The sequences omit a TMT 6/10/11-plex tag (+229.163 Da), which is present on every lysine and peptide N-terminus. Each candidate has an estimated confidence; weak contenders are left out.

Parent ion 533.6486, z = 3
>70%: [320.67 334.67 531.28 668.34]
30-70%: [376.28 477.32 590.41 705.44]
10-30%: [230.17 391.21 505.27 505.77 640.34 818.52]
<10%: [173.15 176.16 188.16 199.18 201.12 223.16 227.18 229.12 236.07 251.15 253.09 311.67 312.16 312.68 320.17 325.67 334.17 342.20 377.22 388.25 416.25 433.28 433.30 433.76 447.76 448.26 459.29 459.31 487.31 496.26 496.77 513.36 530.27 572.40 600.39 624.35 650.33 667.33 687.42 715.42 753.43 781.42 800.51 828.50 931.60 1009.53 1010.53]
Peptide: WDHLLDLTK
ID confidence: 99%
Also possible: none
Formula: C69[13C]8H121N15[15N]2O19
Monoisotopic mass: 1597.9234 Da
Error: +0.4 ppm
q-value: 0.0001
Protein: Spectrin beta chain (beta-Spec, Q00963)
Taxon: Drosophila melanogaster
Precursor neutral mass: 1597.924 Da
Order not fixed by the main ion series: none
Matched peaks:
y(1): 376.28
y(2): 477.32
y(3): 590.41
y(4): 705.44
y(5): 818.52
y(6): 931.60
b(1): 416.25
b(2): 531.28
b(3): 668.34
b(3)++: 334.67
b(4): 781.42
b(4)++: 391.21
b(5)++: 447.76
b(6): 1009.53
b(6)++: 505.27
y(2)-H2O: 459.31
y(3)-H2O: 572.40
y(4)-H2O: 687.42
y(5)-H2O: 800.51
b(3)-H2O: 650.33
b(3)-H2O++: 325.67
b(6)-H2O++: 496.26
a(1): 388.25
a(3): 640.34
a(4): 753.43
internal-LL-CO: 199.18
internal-LD-CO: 201.12
internal-HL-CO: 223.16
internal-LL: 227.18
internal-LD: 229.12
internal-HL: 251.15
internal-DH: 253.09
internal-LLD: 342.20
tag ion: 230.17
b(5)++ isotope: 448.26

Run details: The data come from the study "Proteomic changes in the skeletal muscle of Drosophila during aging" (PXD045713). Organism: Drosophila melanogaster. Sample details: run type: fraction series; strain: w1118; material: thorax (skeletal muscle), male; mixed conditions: age 1 week and 8 weeks; fraction: 6. The proteins had been digested by trypsin. These are HCD spectra acquired on Orbitrap Fusion.